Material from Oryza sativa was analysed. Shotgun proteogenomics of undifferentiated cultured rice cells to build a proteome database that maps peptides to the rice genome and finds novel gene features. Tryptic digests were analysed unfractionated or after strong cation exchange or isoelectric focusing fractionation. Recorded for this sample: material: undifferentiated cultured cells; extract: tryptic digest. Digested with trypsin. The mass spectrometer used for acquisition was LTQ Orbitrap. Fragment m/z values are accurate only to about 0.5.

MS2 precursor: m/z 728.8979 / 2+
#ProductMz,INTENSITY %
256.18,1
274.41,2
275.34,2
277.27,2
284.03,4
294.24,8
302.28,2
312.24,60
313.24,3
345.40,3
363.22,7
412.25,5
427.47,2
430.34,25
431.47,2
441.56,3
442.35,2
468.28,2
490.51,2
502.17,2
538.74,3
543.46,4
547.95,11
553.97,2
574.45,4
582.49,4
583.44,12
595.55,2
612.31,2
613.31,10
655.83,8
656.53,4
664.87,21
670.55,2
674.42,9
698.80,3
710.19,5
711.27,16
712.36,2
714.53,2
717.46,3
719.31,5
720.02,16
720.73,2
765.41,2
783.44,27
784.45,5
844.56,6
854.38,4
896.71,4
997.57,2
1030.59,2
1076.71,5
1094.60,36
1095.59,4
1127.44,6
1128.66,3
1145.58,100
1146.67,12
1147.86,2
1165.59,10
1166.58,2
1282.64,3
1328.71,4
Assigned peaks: 312.24 [y2]; 613.31 [y5]; 783.44 [y7]; 1094.60 [y10]; 547.95 [y10++]; 1165.59 [y11]; 583.44 [y11++]; 1328.71 [y12]; 664.87 [y12++]; 363.22 [b3]; 674.42 [b6]; 844.56 [b8]; 1030.59 [b10]; 1145.58 [b11]; 1282.64 [b12]; 294.24 [y2-H2O]; 765.41 [y7-H2O]; 1076.71 [y10-H2O]; 655.83 [y12-H2O++]; 720.02 [prec-H2O++]; 784.45 [y7 M+1]; 1095.59 [y10 M+1]; 1146.67 [b11 M+1]; 1166.58 [y11 M+1]
Candidates:
- KYAPTIGISVDHR | 0.99
Mods: none
Chemical formula: C65H105N19O19
Share of listed intensity explained: 72%
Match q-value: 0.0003
Order not fixed by the main ion series: P4-I6, G7-I8, S9-V10